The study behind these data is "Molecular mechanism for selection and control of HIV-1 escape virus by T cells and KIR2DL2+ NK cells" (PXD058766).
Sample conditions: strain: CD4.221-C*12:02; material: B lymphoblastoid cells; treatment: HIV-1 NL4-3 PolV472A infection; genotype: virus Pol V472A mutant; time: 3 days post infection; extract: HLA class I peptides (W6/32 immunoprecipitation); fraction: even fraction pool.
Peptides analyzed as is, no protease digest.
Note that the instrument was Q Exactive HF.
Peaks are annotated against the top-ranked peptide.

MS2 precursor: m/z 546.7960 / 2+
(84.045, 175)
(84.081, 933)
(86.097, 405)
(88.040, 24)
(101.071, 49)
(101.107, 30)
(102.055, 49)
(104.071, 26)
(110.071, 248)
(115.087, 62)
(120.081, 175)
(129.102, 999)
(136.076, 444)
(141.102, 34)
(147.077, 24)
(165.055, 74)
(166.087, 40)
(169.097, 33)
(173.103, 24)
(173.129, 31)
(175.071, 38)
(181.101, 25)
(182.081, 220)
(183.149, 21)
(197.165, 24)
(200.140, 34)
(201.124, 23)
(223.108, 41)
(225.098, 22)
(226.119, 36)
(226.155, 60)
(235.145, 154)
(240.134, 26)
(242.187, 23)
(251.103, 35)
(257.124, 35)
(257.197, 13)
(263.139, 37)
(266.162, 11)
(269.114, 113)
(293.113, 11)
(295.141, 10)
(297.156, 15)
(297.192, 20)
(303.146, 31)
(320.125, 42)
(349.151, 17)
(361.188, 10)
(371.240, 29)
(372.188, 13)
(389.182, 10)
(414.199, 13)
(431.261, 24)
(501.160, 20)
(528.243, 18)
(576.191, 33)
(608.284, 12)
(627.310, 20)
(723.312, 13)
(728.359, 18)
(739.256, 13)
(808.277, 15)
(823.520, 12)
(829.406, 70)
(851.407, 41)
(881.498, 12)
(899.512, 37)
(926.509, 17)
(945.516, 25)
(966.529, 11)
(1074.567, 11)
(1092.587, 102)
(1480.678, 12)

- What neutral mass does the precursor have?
  Neutral mass: 1091.577 Da; formula: (m/z − 1.00728) × 2.

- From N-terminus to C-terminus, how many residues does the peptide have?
  Residue count: 9.

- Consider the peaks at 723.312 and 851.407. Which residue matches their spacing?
  Gap of 128.095 observed, consistent with residue mass 128.095 for lysine (K).

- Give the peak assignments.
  {"imm(K-17)": 84.081, "imm(L/I)": 86.097, "imm(D)": 88.040, "a1": 101.107, "imm(H)": 110.071, "imm(F)": 120.081, "y1": 166.087, "b2": 242.187, "y2": 303.146, "y5": 608.284, "y6": 723.312, "y7": 851.407, "p": 1092.587}

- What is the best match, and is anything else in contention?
  KIKDFASHF - 99%

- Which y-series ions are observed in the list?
  y1, y2, y5, y6 and y7.

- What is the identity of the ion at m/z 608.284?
  The ion y5 accounts for m/z 608.284: the last 5 residues (FASHF), charge 1+.

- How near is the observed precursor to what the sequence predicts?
  The calculated value is m/z 546.7955, and the resulting error is +1.0 ppm.

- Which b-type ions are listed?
  b2.